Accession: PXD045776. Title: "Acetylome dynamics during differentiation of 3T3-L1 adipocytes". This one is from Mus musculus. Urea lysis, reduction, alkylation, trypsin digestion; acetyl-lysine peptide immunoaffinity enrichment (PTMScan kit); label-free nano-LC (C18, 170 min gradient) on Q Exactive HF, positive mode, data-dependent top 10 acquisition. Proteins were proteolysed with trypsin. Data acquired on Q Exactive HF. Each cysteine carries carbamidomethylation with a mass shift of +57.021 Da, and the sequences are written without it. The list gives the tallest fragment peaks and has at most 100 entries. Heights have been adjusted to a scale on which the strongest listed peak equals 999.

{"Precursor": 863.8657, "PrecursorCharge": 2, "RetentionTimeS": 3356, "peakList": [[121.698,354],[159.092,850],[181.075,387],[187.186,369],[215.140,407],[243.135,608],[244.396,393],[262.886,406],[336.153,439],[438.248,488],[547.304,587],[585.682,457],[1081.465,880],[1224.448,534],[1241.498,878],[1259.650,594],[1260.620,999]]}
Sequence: LEGWCCQMDK(+42.01)ETK (confidence 0.80); else LEGWCCQMDKETK(+42.01) (confidence 0.10)
Source protein: Disks large-associated protein 4 (Dlgap4, B1AZP2)
Protein positions: 818-830
Precursor neutral mass: 1725.717 Da
Peaks accounted for, assuming the first: W immonium (159.09); a2 (215.14); b2 (243.14); y4 (547.30); y8 (1081.47); y9-NH3 (1224.45); y9 (1241.50)